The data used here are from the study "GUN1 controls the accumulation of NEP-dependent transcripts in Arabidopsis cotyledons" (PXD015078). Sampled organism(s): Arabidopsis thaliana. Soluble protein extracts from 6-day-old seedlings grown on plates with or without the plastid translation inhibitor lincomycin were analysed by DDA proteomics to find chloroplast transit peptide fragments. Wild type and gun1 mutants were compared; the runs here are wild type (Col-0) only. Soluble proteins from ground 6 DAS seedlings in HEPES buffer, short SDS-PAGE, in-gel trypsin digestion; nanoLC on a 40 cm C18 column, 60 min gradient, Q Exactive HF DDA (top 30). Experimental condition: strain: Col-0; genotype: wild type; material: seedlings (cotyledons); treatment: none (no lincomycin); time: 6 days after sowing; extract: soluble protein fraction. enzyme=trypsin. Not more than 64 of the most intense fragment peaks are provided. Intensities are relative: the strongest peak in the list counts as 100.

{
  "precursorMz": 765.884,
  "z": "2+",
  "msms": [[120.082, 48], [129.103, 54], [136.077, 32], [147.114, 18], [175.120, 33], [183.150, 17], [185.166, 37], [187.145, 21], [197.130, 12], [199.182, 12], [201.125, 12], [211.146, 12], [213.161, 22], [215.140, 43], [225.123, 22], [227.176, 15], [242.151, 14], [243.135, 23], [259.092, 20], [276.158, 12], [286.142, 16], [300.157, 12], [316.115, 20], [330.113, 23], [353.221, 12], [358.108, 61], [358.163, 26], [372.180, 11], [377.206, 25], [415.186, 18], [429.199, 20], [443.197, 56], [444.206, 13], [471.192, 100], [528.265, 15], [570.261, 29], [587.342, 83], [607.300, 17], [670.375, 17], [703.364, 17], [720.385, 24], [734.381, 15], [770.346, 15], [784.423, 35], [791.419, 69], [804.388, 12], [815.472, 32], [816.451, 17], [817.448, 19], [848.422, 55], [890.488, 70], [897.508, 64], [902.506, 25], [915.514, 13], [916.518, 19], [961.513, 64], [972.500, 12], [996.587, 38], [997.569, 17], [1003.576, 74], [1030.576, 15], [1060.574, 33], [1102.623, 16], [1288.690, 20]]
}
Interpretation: C(+39.99)DVIVINM(+15.99)PLTEK - 0.70; alternatively another sequence or form - 0.30
Observed mass: 1529.753 Da
Fragment matches: y1 = 147.114; y2 = 276.158; y3 = 377.206; y5 = 587.342; y6 = 734.381; y7 = 848.422; y8 = 961.513; y9 = 1060.574; b3 = 358.108; b4 = 471.192; b5 = 570.261; y1-H2O = 129.103; y6-CH4SO = 670.375; y7-CH4SO = 784.423; y8-CH4SO = 897.508; a3 = 330.113; a4 = 443.197